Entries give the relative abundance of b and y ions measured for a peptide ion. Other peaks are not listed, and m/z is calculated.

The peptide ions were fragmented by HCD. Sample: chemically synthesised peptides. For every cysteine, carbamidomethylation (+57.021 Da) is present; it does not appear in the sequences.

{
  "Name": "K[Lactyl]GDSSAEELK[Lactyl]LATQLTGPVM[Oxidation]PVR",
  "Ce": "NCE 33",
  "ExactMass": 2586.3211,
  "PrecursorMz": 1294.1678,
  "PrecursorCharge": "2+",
  "mz": [175.119, 258.145, 371.240, 373.172, 460.204, 518.276, 618.273, 714.397, 747.316, 771.418, 872.466, 876.358, 985.535, 985.550, 989.442, 1113.609, 1189.558, 1214.656, 1285.693, 1302.642, 1398.777, 1598.893, 1711.978, 1841.020],
  "intensity": [52, 34, 86, 77, 27, 26, 15, 28, 15, 79, 69, 58, 63, 63, 47, 26, 34, 77, 100, 14, 71, 41, 22, 14],
  "ann": ["y1", "b2", "y3", "b3", "b4", "y4", "b6", "y6", "b7", "y7", "y8", "b8", "y17^2+", "y9", "b9", "y10", "b10", "y11", "y12", "b11", "y13", "y14", "y15", "y16"]
}

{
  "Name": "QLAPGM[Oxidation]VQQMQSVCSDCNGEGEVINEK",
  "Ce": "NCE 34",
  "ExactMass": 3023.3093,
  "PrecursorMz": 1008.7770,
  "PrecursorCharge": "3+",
  "mz": [147.113, 242.150, 276.155, 313.187, 390.198, 503.282, 602.351, 788.415, 974.479],
  "intensity": [40, 64, 33, 76, 100, 60, 38, 65, 47],
  "ann": ["y1", "b2", "y2", "b3", "y3", "y4", "y5", "y7", "y9"]
}

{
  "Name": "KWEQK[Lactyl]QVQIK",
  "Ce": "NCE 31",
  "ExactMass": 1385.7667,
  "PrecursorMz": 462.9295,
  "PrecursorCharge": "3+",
  "mz": [147.113, 158.094, 244.166, 260.197, 308.195, 315.182, 386.703, 388.255, 408.253, 450.732, 472.282, 487.324, 572.283, 615.382, 772.399, 815.499, 999.526],
  "intensity": [100, 11, 8, 45, 1, 36, 15, 28, 4, 9, 4, 86, 40, 72, 11, 11, 2],
  "ann": ["y1", "b2^2+", "y4^2+", "y2", "y5^2+", "b2", "b5^2+", "y3", "y6^2+", "b6^2+", "y7^2+", "y4", "b4", "y5", "b5", "y6", "b7"]
}

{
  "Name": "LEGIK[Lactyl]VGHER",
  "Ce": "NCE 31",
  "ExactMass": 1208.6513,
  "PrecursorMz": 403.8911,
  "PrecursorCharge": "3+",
  "mz": [175.119, 221.114, 243.134, 249.625, 299.159, 300.155, 304.162, 399.217, 413.239, 441.220, 455.759, 484.270, 498.242, 518.277, 548.791, 597.310, 613.356, 797.426, 910.510],
  "intensity": [47, 5, 25, 4, 17, 9, 16, 41, 4, 16, 8, 34, 100, 1, 15, 69, 1, 47, 2],
  "ann": ["y1", "y3^2+", "b2", "y4^2+", "y5^2+", "b3", "y2", "y6^2+", "b4", "y3", "y7^2+", "y8^2+", "y4", "b9^2+", "y9^2+", "y5", "b5", "y6", "y7"]
}

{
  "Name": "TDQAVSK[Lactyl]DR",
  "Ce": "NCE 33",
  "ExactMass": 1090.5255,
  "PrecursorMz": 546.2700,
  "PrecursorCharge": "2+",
  "mz": [175.119, 217.082, 289.151, 338.685, 345.140, 416.178, 459.214, 490.262, 577.294, 676.362, 917.421],
  "intensity": [20, 20, 2, 2, 1, 7, 8, 16, 100, 78, 2],
  "ann": ["y1", "b2", "y4^2+", "y5^2+", "b3", "b4", "b8^2+", "y3", "y4", "y5", "b8"]
}

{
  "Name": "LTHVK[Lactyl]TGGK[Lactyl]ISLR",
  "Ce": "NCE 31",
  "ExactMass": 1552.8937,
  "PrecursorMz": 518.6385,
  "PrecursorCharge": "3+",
  "mz": [175.119, 215.139, 244.663, 288.203, 344.721, 352.198, 373.232, 375.235, 376.719, 401.743, 405.229, 451.266, 452.267, 488.319, 533.798, 552.325, 590.340, 651.382, 670.388, 688.435, 690.398, 720.912, 745.457, 752.430, 802.478, 809.452, 866.473, 903.526, 1066.589],
  "intensity": [55, 13, 3, 13, 7, 14, 5, 100, 3, 2, 5, 17, 3, 82, 6, 1, 2, 20, 7, 14, 1, 1, 17, 3, 31, 6, 13, 9, 12],
  "ann": ["y1", "b2", "y4^2+", "y2", "y5^2+", "b3", "y6^2+", "y3", "b6^2+", "y7^2+", "b7^2+", "b4", "y8^2+", "y4", "b9^2+", "y9^2+", "b10^2+", "b5", "y11^2+", "y5", "b12^2+", "y12^2+", "y6", "b6", "y7", "b7", "b8", "y8", "b9"]
}

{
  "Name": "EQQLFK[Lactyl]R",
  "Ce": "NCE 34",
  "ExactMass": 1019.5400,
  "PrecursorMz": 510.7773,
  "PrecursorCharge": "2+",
  "mz": [175.119, 258.108, 375.235, 386.167, 423.721, 522.303, 635.388, 763.446],
  "intensity": [35, 12, 45, 3, 2, 100, 67, 70],
  "ann": ["y1", "b2", "y2", "b3", "b6^2+", "y3", "y4", "y5"]
}

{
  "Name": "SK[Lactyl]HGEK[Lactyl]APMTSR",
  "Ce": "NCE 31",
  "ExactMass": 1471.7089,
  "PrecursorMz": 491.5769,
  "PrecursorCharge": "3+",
  "mz": [175.119, 262.151, 288.155, 296.150, 306.143, 331.668, 363.199, 406.201, 425.214, 441.719, 482.236, 490.246, 494.239, 555.766, 591.292, 593.288, 611.278, 662.329, 693.346, 811.394, 862.445, 882.432],
  "intensity": [20, 7, 2, 45, 2, 1, 19, 24, 7, 9, 39, 3, 17, 2, 100, 10, 13, 10, 3, 10, 1, 13],
  "ann": ["y1", "y2", "b2", "y5^2+", "b5^2+", "y6^2+", "y3", "b6^2+", "b3", "b7^2+", "b4", "b8^2+", "y4", "b9^2+", "y5", "y10^2+", "b5", "y6", "y11^2+", "b6", "y7", "b7"]
}

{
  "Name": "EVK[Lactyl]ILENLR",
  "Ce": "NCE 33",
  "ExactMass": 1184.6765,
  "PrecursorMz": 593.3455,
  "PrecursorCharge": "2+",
  "mz": [175.119, 229.118, 288.203, 402.246, 429.234, 479.290, 531.289, 644.373, 757.457, 957.573],
  "intensity": [17, 4, 8, 13, 13, 5, 28, 100, 82, 41],
  "ann": ["y1", "b2", "y2", "y3", "b3", "y7^2+", "y4", "y5", "y6", "y7"]
}